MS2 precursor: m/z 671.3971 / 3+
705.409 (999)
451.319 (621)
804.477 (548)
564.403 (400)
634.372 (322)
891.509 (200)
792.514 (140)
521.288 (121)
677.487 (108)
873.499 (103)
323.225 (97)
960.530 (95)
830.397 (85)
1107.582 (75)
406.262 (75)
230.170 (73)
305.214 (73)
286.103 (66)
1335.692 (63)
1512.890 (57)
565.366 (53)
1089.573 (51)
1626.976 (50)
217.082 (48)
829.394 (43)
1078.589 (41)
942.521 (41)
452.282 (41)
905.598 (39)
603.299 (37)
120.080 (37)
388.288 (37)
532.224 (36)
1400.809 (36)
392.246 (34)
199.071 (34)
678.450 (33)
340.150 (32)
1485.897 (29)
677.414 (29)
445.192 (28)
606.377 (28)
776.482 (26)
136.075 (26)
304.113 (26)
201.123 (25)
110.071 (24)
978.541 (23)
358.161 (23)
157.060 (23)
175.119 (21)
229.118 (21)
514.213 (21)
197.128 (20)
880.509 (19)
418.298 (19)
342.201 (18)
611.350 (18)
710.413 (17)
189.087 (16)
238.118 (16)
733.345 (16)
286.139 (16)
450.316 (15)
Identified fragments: 451.319 [y_1], 564.403 [y_2], 677.487 [y_3], 792.514 [y_4], 905.598 [y_5], 392.246 [b_1], 521.288 [b_2], 634.372 [b_3], 705.409 [b_4], 804.477 [b_5], 891.509 [b_6], 978.541 [b_7], 1107.582 [b_8], 1335.692 [b_10], 873.499 [b_6-H2O], 960.530 [b_7-H2O], 1089.573 [b_8-H2O], 606.377 [a_3], 677.414 [a_4], 776.482 [a_5], 189.087 [internal SE-CO], 199.071 [internal SE-H2O], 201.123 [internal LD-CO], 217.082 [internal SE], 229.118 [internal LD], 286.103 [internal SSE-H2O], 304.113 [internal SSE], 340.150 [internal ELD-H2O], 342.201 [internal LDL], 358.161 [internal ELD], 445.192 [internal SELD], 305.214 [whole tag]
Assignment: [+304.2071]-SELAVSSELDLLK[+304.2071] [firm, 99%]
Modifications: a TMTpro tag on the N-terminus and a TMTpro tag on K13; Formula: C77[13C]14H156N16[15N]4O29; Calculated mass: 2011.1698 Da; Precursor mass error: -0.2 ppm; Bonds covered: 12 of 12; Protein match: Galectin-3-binding protein (Lgals3bp, Q07797); Species: Mus musculus; Residues whose order the peaks leave open: none

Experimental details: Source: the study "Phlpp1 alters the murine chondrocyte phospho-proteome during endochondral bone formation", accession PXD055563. Species sampled: Mus musculus. Experimental condition: material: chondrocytes; extract: total protein (unenriched); fraction: 01. The proteins had been digested by trypsin. For these measurements the instrument was Orbitrap Fusion Lumos.